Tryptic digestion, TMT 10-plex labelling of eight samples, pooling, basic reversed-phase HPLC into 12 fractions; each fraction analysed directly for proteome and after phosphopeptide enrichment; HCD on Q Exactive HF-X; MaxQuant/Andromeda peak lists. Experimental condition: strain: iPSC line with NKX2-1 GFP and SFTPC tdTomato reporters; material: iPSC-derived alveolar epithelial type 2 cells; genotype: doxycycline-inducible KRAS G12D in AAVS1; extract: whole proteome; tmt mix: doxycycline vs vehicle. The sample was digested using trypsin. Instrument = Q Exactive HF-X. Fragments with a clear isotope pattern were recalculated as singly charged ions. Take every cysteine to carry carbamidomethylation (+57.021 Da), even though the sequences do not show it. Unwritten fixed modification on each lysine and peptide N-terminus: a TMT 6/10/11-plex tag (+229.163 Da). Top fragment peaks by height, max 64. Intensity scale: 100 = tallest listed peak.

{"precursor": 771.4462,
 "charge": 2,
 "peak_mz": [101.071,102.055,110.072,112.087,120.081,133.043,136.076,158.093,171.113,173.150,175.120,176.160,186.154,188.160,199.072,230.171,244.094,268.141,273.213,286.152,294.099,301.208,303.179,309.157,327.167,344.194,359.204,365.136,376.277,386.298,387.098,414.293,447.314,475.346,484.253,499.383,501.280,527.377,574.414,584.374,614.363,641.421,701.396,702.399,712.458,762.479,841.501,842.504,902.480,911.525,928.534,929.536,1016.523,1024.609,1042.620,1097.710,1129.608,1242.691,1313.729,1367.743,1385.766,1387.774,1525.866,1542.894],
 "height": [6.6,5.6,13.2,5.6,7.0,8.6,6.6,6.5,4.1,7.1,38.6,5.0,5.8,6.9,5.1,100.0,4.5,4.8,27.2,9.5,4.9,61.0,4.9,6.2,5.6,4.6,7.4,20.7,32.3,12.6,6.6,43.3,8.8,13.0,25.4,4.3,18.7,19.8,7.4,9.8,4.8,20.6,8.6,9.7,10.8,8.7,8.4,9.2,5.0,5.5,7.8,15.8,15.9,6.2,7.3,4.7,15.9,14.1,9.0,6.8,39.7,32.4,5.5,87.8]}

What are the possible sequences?
ALLNAESLPTQR, probability 0.99

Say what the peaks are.
230.17  tag ion
301.21  b(1)
414.29  b(2)
175.12  y(1)
273.21  a(1)
484.25  y(4)-NH3
641.42  b(4)
527.38  b(3)
501.28  y(4)
386.30  a(2)
712.46  b(5)
286.15  y(2)-NH3
701.40  y(6)
841.50  b(6)
928.53  b(7)
101.07  immonium Q
158.09  y(1)-NH3
309.16  PTQ-H2O internal
102.06  immonium E
112.09  immonium R-NH3
327.17  PTQ internal
303.18  y(2)
614.36  y(5)
499.38  a(3)